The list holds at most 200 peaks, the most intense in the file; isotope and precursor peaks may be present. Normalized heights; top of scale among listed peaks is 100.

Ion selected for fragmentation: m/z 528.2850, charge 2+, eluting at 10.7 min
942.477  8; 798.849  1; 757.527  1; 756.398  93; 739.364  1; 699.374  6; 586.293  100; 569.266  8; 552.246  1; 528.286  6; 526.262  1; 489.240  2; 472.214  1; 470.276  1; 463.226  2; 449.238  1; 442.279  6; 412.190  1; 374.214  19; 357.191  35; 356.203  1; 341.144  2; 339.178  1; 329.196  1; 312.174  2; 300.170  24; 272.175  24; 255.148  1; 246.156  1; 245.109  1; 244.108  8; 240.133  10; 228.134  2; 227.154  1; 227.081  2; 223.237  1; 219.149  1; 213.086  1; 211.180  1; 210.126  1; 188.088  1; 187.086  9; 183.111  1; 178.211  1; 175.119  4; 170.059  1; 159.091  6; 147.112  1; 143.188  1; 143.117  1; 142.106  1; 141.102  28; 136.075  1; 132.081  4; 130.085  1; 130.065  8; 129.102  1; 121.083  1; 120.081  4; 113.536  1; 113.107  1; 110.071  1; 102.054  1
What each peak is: 159.09 = imm W, 175.12 = y(1), 213.09 = int(PD), 244.11 = int(WG), 245.11 = int(WG) isotope, 246.16 = y(2), 272.18 = a(2), 300.17 = b(2), 329.20 = a(3), 339.18 = b(3)-H2O, 341.14 = int(PDQ), 356.20 = y(3)-H2O, 357.19 = b(3), 374.21 = y(3), 442.28 = a(4), 463.23 = y(8)-NH3++, 470.28 = b(4), 472.21 = y(4)-NH3, 489.24 = y(4), 528.29 = prec++, 569.27 = y(5)-NH3, 586.29 = y(5), 699.37 = y(6), 739.36 = y(7)-NH3, 756.40 = y(7), 942.48 = y(8)
Sequences that fit:
#1 LWGIPDQAR	very high, 99%
Mods: none
Precursor error: -0.5 ppm
Intensity explained: 80%
Bond coverage: 8 of 8
Measured neutral mass: 1054.555 Da
Order not shown by the fragments: none

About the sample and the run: The sample: material: cells. Proteolytic enzyme: trypsin. The spectra were recorded on Orbitrap Fusion Lumos.